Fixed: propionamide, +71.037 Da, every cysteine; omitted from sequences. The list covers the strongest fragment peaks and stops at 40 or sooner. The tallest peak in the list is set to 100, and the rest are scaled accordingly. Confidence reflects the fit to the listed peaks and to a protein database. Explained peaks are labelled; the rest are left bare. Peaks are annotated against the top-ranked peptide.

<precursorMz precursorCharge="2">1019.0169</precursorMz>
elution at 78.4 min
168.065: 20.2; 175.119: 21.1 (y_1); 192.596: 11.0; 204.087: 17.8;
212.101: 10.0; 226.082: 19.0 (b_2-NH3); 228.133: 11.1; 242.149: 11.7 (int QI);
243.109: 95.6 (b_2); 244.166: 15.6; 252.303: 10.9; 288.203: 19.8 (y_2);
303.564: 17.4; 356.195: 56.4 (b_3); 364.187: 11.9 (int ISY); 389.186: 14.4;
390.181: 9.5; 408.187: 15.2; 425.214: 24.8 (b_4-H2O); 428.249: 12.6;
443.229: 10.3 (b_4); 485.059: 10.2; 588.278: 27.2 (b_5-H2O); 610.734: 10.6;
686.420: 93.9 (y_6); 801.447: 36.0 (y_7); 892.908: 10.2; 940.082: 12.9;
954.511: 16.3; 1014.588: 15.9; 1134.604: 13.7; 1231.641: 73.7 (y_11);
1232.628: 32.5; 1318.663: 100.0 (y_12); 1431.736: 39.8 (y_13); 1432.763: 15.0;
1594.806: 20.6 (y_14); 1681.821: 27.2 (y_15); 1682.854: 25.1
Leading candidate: NQISYISPDAFN[+0.9840]GLVELR
Match confidence: very strong, 99%
Modified residues: deamidation on N12
Molecular formula: C91H141N23O30
Precursor mass error: -1.1 ppm
Share of listed intensity explained: 68%
Cleavages seen: 10 of 17
Taxon: Bos taurus
Order taken from the database: N1-Q2, P8-F11, G13-E16

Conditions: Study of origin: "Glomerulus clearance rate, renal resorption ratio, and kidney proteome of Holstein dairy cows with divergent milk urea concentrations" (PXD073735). The origin of the sample is Bos taurus. Conditions of this sample: strain: German Holstein; material: kidney cortex and medulla; medium: total mixed ration, 15% crude protein. Cleavage enzyme: trypsin. Mass spectrometer: Q Exactive HF.